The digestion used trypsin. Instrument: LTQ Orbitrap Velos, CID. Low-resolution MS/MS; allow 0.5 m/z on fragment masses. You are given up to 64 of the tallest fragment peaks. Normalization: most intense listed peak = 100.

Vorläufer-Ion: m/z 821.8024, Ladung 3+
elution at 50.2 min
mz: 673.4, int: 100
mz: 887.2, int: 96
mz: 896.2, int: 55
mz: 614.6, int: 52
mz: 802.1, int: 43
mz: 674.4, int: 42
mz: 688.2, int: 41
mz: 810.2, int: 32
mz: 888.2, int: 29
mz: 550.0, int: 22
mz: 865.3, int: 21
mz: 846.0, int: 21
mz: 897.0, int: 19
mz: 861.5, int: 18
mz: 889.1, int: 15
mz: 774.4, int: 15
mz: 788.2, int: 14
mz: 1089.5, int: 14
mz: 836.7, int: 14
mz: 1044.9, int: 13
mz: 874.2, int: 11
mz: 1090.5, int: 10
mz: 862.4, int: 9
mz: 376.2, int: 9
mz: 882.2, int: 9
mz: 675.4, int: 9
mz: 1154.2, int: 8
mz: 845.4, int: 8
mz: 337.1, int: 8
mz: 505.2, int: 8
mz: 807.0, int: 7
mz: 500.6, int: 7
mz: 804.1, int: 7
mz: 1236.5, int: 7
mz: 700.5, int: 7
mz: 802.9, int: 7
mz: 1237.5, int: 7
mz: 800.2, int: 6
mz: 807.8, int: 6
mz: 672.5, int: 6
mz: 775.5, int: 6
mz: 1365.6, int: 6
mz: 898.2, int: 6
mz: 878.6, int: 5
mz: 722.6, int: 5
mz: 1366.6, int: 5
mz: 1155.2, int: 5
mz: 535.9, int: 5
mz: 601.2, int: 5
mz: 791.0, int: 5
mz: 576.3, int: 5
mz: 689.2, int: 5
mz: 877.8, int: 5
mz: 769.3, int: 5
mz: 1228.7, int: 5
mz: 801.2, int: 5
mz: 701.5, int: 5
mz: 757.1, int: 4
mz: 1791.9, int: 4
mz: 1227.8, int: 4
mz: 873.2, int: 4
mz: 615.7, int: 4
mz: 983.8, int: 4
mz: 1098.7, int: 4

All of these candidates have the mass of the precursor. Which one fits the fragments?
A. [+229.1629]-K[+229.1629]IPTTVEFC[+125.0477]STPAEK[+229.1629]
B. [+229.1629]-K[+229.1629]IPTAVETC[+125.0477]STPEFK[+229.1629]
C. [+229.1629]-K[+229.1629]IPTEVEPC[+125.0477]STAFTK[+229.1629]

Answer: A
b and y ions with a match: 23 for A, 6 for B and 6 for C.

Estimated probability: 99%
Peak assignments: y4 673.4, b11-H2O++ 887.2, b11++ 896.2, b7++ 614.6, b9++ 802.1, y4 13C 674.4, b8++ 688.2, b6++ 550.0, y6 861.5, y5 774.4, y7 1089.5, b10-H2O++ 836.7, b14++ 1044.9, y7 13C 1090.5, y6 13C 862.4, y1 376.2, y13++ 882.2, b10++ 845.4, y4++ 337.1, y2 505.2, y8 1236.5, b2 700.5, y8 13C 1237.5, a2 672.5, y5 13C 775.5, y9 1365.6, y9 13C 1366.6, y3 576.3, b7 1227.8, b6 1098.7